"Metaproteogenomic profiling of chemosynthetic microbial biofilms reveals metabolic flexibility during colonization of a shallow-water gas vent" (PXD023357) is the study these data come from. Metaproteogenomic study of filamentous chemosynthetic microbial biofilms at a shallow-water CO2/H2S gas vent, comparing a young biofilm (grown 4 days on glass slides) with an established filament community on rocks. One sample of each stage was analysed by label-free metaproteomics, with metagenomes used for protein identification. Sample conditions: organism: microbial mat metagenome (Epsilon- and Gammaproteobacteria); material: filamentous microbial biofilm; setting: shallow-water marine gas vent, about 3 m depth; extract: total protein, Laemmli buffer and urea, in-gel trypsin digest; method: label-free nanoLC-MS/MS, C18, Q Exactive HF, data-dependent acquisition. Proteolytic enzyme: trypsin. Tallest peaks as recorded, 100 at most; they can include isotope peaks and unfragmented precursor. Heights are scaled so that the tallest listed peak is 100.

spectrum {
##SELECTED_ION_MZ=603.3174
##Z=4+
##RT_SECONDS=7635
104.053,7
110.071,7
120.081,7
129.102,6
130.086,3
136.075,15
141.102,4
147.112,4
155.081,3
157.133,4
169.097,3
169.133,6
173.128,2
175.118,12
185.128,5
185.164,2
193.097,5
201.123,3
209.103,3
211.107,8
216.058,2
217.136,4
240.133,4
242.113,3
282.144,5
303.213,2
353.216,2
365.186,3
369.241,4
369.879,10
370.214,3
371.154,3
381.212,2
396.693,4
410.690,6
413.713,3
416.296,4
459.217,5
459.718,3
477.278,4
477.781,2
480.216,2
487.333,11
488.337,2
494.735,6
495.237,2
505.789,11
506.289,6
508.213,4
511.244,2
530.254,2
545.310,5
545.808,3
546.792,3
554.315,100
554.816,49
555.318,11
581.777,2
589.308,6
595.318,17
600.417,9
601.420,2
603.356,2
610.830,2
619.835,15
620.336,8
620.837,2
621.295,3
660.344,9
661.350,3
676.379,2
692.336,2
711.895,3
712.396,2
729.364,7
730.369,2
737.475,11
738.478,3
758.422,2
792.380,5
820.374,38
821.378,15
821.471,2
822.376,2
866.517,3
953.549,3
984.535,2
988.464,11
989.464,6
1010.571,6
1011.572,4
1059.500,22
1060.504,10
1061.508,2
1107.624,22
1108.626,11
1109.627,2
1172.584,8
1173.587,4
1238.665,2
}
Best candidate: IN[Ammonia-loss]AVAHAC[Carbamidomethyl]PAALMPGSEHLALKR
Estimated confidence: 75%
Observed mass: 2409.240 Da
Fragment annotation: [(175.118, "y1"), (303.213, "y2"), (416.296, "y3"), (487.333, "y4"), (600.417, "y5"), (737.475, "y6"), (369.241, "y6++"), (866.517, "y7"), (953.549, "y8"), (477.278, "y8++"), (1010.571, "y9"), (505.789, "y9++"), (1107.624, "y10"), (554.315, "y10++"), (369.879, "y10+++"), (1238.665, "y11"), (619.835, "y11++"), (676.379, "y12++"), (711.895, "y13++"), (211.107, "b2"), (282.144, "b3"), (381.212, "b4"), (589.308, "b6"), (660.344, "b7"), (820.374, "b8"), (410.690, "b8++"), (459.217, "b9++"), (988.464, "b10"), (494.735, "b10++"), (1059.500, "b11"), (530.254, "b11++"), (1172.584, "b12"), (545.310, "y10-H2O++"), (610.830, "y11-H2O++"), (193.097, "b2-H2O"), (353.216, "a4"), (792.380, "a8"), (141.102, "internal PA-CO"), (155.081, "internal PG"), (157.133, "internal AL-CO"), (169.097, "internal PA"), (185.128, "internal AL"), (209.103, "internal AH"), (240.133, "internal PAA"), (242.113, "internal PGS"), (371.154, "internal PGSE"), (508.213, "internal PGSEH"), (621.295, "internal PGSEHL"), (104.053, "immonium M"), (110.071, "immonium H"), (370.214, "y10+++ iso1"), (459.718, "b9++ iso1"), (477.781, "y8++ iso1"), (488.337, "y4 iso1"), (495.237, "b10++ iso1"), (506.289, "y9++ iso1"), (545.808, "y10-H2O++ iso1"), (554.816, "y10++ iso1"), (555.318, "y10++ iso2"), (601.420, "y5 iso1"), (620.336, "y11++ iso1"), (620.837, "y11++ iso2"), (661.350, "b7 iso1"), (712.396, "y13++ iso1"), (738.478, "y6 iso1"), (821.378, "b8 iso1"), (822.376, "b8 iso2"), (989.464, "b10 iso1"), (1011.572, "y9 iso1"), (1060.504, "b11 iso1"), (1061.508, "b11 iso2"), (1108.626, "y10 iso1"), (1109.627, "y10 iso2"), (1173.587, "b12 iso1")]